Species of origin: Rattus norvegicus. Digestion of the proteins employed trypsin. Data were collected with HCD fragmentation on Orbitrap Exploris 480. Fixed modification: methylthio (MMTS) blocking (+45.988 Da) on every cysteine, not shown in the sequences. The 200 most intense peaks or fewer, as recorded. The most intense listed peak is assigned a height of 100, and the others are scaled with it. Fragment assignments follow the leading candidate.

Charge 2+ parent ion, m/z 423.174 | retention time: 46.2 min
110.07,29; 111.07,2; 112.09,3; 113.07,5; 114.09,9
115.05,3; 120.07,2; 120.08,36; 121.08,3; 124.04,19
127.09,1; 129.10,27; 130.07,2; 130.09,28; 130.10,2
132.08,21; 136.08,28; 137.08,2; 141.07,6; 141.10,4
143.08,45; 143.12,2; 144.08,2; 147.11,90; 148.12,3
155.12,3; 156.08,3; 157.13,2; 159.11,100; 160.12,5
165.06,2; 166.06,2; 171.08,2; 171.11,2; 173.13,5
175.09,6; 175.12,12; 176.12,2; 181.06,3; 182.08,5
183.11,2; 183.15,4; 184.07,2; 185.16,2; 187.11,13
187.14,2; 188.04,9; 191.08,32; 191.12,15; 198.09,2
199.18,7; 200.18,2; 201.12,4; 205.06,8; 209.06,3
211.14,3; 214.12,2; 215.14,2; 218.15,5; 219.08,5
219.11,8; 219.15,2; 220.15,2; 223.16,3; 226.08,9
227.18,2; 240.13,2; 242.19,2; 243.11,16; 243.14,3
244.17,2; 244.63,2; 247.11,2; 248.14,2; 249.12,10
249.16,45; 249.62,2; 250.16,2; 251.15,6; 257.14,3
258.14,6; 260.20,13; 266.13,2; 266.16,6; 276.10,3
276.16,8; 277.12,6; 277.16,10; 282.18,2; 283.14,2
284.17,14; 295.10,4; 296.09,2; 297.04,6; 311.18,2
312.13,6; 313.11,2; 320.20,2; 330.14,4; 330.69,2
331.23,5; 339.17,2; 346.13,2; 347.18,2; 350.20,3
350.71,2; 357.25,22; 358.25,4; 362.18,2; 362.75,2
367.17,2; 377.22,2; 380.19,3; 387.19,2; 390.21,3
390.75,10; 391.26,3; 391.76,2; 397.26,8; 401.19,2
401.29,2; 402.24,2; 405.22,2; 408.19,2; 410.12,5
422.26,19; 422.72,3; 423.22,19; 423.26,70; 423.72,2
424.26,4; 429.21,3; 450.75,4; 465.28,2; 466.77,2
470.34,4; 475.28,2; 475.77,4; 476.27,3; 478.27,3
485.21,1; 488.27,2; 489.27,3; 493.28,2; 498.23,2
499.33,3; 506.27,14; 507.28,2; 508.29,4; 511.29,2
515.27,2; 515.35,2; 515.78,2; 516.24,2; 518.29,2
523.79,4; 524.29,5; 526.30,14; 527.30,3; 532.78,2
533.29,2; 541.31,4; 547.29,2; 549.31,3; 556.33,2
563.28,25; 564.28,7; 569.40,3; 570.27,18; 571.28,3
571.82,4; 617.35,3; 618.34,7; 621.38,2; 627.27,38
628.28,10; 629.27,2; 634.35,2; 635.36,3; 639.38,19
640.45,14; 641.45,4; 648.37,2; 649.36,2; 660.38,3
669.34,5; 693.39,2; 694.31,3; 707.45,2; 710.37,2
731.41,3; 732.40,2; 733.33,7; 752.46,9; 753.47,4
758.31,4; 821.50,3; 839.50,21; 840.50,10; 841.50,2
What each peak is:
y1 +K: 147.11
y2 +A: 218.15
y3 +L: 331.23
y4 +M[Oxidation]: 478.27
y6 +MC: 758.31
b2 +SM: 219.08
y1-H2O: 129.10
y1-NH3: 130.09
y2-NH3: 201.12
y6-CH4SO: 694.31
a2: 191.08
y1+i: 148.12
Sequence: SMCM[Oxidation]LAK (99%)
Modifications: oxidation on M4
Theoretical neutral mass: 844.3315 Da
Explained intensity: 14%
Measured neutral mass: 844.333 Da
Order not shown by the fragments: none